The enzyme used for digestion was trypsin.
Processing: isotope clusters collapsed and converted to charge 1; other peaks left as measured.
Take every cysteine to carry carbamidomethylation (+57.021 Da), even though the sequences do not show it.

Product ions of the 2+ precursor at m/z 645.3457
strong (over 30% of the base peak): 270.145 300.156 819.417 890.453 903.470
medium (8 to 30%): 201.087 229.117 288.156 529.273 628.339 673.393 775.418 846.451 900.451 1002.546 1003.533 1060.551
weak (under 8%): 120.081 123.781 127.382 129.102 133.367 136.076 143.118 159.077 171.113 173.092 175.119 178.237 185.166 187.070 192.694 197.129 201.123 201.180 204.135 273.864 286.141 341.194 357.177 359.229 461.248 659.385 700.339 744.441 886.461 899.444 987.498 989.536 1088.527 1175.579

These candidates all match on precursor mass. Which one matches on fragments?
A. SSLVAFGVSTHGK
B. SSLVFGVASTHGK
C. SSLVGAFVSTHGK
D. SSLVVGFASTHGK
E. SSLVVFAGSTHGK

Answer: C (SSLVGAFVSTHGK). How many b and y ions does each candidate match? 7 for A, 6 for B, 9 for C, 6 for D and 6 for E.

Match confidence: very strong
Peak labels:
y2	204.135
y3	341.194
y5	529.273
y6	628.339
y7	775.418
y8	846.451
y9	903.470
y10	1002.546
b3	288.156
y1-H2O	129.102
b3-H2O	270.145
imm(F)	120.081